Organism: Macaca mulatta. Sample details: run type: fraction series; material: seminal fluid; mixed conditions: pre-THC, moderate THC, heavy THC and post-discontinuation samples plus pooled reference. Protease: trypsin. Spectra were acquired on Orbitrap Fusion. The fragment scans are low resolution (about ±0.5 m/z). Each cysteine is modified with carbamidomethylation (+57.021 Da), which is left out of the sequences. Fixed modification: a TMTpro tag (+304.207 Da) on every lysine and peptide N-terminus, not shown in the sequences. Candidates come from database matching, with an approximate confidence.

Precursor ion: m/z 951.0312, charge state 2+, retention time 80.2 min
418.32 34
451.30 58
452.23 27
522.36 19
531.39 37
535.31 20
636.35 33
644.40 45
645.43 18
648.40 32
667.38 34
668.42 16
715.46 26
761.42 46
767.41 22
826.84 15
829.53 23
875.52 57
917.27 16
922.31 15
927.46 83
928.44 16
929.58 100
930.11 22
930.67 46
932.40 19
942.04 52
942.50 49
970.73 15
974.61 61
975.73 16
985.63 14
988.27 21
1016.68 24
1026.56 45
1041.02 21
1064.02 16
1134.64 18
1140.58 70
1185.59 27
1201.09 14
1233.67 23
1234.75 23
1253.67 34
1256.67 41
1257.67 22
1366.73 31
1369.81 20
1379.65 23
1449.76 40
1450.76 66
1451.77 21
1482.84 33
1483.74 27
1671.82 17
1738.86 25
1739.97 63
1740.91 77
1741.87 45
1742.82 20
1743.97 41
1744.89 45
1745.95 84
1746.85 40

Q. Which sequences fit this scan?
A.
1. TELLNVCMNAK (secure)

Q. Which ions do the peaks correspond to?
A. [(927.46, "y5"), (1140.58, "y7"), (1450.76, "b10"), (974.61, "b6"), (451.30, "y1"), (875.52, "b5"), (942.04, "p-18(2+)"), (761.42, "b4"), (1026.56, "y6"), (1253.67, "y8"), (636.35, "y3"), (648.40, "b3"), (1366.73, "y9"), (1379.65, "b9"), (767.41, "y4"), (1451.77, "b10+i"), (535.31, "b2"), (522.36, "y2"), (1134.64, "b7"), (928.44, "y5+i"), (975.73, "b6+i")]